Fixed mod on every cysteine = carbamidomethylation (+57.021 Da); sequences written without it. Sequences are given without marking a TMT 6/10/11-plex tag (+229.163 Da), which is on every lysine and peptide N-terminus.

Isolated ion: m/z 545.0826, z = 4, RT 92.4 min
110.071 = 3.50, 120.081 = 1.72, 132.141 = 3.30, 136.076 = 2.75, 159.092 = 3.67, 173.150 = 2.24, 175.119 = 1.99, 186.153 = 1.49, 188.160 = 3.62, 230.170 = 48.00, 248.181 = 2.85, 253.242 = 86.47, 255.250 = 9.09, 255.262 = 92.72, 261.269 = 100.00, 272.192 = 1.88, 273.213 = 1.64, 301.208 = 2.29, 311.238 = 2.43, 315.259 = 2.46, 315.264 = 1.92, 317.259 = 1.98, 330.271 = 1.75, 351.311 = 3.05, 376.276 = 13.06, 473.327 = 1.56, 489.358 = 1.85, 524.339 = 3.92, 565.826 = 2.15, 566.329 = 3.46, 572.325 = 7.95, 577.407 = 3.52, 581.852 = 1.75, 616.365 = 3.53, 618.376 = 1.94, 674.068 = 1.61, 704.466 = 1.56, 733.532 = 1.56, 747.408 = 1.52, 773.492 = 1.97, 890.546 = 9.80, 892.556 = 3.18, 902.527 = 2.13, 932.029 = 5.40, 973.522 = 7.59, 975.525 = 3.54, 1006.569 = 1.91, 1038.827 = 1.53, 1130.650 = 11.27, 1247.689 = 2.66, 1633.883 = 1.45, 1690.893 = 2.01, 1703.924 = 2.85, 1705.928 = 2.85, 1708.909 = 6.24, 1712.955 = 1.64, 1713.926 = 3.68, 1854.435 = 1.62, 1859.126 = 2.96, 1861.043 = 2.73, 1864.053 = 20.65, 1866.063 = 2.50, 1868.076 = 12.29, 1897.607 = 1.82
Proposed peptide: AKDELDWQKK [90%]
Molecular formula: C88[13C]16H169N19[15N]4O26 | Theoretical neutral mass: 2176.3027 Da | Precursor error: -0.7 ppm | Share of listed intensity explained: 17% | Bond coverage: 7 of 9 | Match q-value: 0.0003 | Protein: Tektin (MGAL_10B039022, A0A8B6CY60) | Measured neutral mass: 2176.301 Da
Annotated peaks: 159.09 [imm(W)], 230.17 [intact tag], 273.21 [a1], 301.21 [b1], 376.28 [y1], 524.34 [y4 2+], 565.83 [b6 2+], 581.85 [y5 2+], 733.53 [y2], 773.49 [b3], 902.53 [b4], 1130.65 [b6]

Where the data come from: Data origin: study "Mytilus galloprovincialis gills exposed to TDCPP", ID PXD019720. The sample was prepared from Mytilus galloprovincialis. Conditions of this sample: run type: fraction series; material: gills; mixed conditions: control, solvent control (acetone) and TDCPP 10 µg/L at 7 and 28 days; extract: high pH reversed-phase peptide fraction; fraction: fraction 6. Peptides were generated by digestion with trypsin. These spectra were measured on LTQ Orbitrap Elite.